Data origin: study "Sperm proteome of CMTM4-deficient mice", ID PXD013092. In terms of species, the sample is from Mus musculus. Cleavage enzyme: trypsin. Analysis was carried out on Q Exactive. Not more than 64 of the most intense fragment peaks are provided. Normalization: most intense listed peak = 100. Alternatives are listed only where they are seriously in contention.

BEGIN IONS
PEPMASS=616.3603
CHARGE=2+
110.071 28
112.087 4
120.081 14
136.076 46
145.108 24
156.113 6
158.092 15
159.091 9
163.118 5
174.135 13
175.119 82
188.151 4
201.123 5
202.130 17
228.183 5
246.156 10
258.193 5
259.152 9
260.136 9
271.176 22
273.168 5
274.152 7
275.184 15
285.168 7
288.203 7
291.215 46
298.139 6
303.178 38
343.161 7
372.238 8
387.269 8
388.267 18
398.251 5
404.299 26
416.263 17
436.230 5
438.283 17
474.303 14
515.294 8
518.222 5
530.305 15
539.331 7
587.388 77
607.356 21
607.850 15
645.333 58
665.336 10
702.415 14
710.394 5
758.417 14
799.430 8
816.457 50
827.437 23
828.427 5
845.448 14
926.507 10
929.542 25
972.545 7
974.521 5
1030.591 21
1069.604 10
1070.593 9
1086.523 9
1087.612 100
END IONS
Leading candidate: [iTRAQ4plex]-GTINDISVLR
Match confidence: 0.99
Close rivals: none close
Elemental formula: C50[13C]3H94N15[15N]O17; Precursor mass error: +0.5 ppm; Matched intensity: 61%; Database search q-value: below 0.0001; Neutral mass: 1230.706 Da
Fragment ions:
* 112.087 = imm R-NH3
* 145.108 = intact tag
* 158.092 = y1-NH3
* 174.135 = a1
* 175.119 = y1
* 201.123 = internal IS
* 202.130 = b1
* 271.176 = y2-NH3
* 275.184 = a2
* 285.168 = b2-H2O
* 288.203 = y2
* 303.178 = b2
* 343.161 = internal IND
* 387.269 = y3
* 388.267 = a3
* 398.251 = b3-H2O
* 416.263 = b3
* 474.303 = y4
* 530.305 = b4
* 587.388 = y5
* 607.356 = prec-H2O^2+
* 607.850 = prec-NH3^2+
* 645.333 = b5
* 702.415 = y6
* 758.417 = b6
* 799.430 = y7-NH3
* 816.457 = y7
* 827.437 = b7-H2O
* 828.427 = b7-NH3
* 845.448 = b7
* 926.507 = b8-H2O
* 929.542 = y8
* 1030.591 = y9